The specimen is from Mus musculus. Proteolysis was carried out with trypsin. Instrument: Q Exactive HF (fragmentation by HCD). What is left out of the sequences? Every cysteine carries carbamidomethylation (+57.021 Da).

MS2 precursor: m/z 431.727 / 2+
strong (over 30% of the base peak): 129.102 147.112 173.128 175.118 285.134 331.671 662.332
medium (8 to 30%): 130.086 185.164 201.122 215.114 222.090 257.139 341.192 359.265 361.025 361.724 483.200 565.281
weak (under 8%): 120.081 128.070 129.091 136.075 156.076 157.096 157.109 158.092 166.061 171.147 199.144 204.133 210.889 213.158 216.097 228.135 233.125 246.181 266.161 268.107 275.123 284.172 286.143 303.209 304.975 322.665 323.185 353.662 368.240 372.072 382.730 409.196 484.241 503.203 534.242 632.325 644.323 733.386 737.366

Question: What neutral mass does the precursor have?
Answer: First m/z − 1.00728, then × 2: 861.439 Da.

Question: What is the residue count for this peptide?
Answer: A total of 8 residues.

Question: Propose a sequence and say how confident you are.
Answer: SLPSHHGK
How sure: 0.98

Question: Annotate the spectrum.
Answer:
173.128	a2
129.102	y1-H2O
147.112	y1
331.671	y6 2+
662.332	y6
130.086	y1-NH3
341.192	y3
565.281	y5
201.122	b2
275.123	internal HH
204.133	y2
322.665	y6-H2O 2+
644.323	y6-H2O

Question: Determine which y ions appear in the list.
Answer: y1, y2, y3, y5 and y6.

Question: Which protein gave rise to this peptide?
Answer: Histone-lysine N-methyltransferase 2B (Kmt2b, O08550), residues 957 to 964 (other genes whose proteins hold it: 1).

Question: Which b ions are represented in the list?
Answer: b2.